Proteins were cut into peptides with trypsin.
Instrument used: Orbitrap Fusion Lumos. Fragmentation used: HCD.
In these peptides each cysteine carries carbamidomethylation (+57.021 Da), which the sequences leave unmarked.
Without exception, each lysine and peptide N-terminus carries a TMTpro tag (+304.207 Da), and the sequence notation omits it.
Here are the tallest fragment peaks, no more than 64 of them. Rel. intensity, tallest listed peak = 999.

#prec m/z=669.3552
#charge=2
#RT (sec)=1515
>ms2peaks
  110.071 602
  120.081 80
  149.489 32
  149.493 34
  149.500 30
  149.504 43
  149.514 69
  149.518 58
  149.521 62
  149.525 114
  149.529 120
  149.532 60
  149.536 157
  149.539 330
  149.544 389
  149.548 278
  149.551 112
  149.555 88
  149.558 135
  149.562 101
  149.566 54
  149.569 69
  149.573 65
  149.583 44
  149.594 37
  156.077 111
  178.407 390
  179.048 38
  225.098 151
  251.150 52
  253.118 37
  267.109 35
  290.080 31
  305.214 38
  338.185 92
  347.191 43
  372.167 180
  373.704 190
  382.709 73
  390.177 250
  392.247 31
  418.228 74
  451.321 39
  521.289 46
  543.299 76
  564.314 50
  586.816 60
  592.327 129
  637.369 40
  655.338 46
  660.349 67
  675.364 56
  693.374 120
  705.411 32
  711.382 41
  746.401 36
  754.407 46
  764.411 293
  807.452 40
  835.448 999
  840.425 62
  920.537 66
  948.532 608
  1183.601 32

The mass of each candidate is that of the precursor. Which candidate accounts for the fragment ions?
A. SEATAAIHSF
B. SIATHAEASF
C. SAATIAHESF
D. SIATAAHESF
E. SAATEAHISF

A, i.e. SEATAAIHSF.

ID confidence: 0.99
Identified fragments:
253.118,y_2
390.177,y_3
392.247,b_1
521.289,b_2
592.327,b_3
693.374,b_4
764.411,b_5
835.448,b_6
948.532,b_7
543.299,b_8(2+)
586.816,b_9(2+)
372.167,y_3-H2O
675.364,b_4-H2O
746.401,b_5-H2O
807.452,a_6
920.537,a_7
660.349,p-H2O(2+)
225.098,int HS
251.150,int IH
338.185,int IHS
110.071,immonium H
120.081,immonium F
305.214,cleaved tag